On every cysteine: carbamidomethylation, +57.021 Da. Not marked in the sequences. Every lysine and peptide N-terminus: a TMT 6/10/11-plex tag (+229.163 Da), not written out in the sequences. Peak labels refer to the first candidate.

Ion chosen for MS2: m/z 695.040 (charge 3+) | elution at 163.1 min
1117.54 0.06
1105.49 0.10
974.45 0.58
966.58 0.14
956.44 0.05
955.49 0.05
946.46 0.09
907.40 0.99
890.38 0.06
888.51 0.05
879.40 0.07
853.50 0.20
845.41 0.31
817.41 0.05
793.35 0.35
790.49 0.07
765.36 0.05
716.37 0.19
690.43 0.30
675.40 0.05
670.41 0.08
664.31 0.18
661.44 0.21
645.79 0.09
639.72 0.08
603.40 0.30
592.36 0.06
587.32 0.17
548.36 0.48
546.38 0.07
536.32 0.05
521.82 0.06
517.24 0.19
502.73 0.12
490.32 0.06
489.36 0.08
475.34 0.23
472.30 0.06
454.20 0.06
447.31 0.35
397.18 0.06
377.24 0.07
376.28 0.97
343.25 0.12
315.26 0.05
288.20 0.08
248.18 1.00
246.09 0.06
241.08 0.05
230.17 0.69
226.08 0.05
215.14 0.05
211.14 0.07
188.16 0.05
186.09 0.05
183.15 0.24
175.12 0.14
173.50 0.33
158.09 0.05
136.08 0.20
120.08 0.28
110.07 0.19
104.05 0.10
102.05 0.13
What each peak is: 376.28 y1 | 475.34 y2 | 546.38 y3 | 603.40 y4 | 690.43 y5 | 853.50 y6 | 966.58 y7 | 517.24 b3 | 664.31 b4 | 793.35 b5 | 907.40 b6 | 1117.54 b8 | 890.38 b6-NH3 | 765.36 a5 | 879.40 a6 | 102.05 Imm-E | 120.08 Imm-F | 136.08 Imm-Y | 230.17 cleaved tag
Candidate: DGDFENPILYSGAVK (confident, 99%)
Modified residues: only the fixed ones
Monoisotopic mass: 2082.1039 Da
Explained intensity: 46%
Cleavages seen: 11 of 14
Organism: Sus scrofa
Precursor neutral mass: 2082.098 Da
Order taken from the database: D1-D3, P7-I8
Probable co-eluting peptide: LEDEEEMNAELTAK (3+, m/z 694.02): 447.31 y2 | 472.30 b2 | 548.36 y3 | 587.32 b3 | 661.44 y4 | 716.37 b4 | 790.49 y5 | 845.41 b5 | 974.45 b6 | 1105.49 b7

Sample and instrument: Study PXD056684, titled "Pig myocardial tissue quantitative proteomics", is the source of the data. Sampled organism(s): Sus scrofa domesticus. Cleaved with trypsin. Instrument: Orbitrap Fusion; fragmentation: HCD.